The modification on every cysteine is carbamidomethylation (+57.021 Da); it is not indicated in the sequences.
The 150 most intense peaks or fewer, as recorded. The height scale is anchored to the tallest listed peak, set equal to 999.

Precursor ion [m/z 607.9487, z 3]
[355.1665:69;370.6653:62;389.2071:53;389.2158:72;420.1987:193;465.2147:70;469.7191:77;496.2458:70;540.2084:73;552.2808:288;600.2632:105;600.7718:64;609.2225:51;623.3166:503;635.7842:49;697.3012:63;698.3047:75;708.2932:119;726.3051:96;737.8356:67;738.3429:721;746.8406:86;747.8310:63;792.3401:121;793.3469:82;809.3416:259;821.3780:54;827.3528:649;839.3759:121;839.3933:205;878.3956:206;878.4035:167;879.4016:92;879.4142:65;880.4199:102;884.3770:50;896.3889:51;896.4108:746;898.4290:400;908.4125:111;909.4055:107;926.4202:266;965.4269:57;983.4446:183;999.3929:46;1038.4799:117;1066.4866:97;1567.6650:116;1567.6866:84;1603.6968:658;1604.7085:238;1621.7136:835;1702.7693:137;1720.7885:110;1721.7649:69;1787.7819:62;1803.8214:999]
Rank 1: TVEGHTDSVGTDAYNQK, firm, 99%
PTMs: none
Molecular formula: C75H116N22O31
Theoretical neutral mass: 1820.8177 Da
Cleavages seen: 11 of 16
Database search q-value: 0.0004
Measured neutral mass: 1820.824 Da
Residues the ladder does not order: G4-D7, N15-K17
Peak assignments:
ion	m/z
b7++	370.6653
y3+	389.2158
y7++	420.1987
y4+	552.2808
b12++	600.2632
y5+	623.3166
b13++	635.7842
y14-H2O++	737.8356
y6+	738.3429
y14++	746.8406
b8-H2O+	809.3416
y7-H2O+	821.3780
b8+	827.3528
y7+	839.3933
y8-H2O+	878.4035
y8-H2O+ isotope	879.4016
y8-H2O+ isotope	879.4142
y8+	896.4108
a9+	898.4290
b9-H2O+	908.4125
b9+	926.4202
b10-H2O+	965.4269
b10+	983.4446
b11-H2O+	1066.4866
y15-H2O+	1603.6968
y15-H2O+ isotope	1604.7085
y15+	1621.7136
y16-H2O+	1702.7693
y16+	1720.7885

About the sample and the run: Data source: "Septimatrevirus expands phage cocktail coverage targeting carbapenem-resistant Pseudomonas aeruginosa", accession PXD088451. Digestion protease: trypsin. The instrument used was timsTOF HT.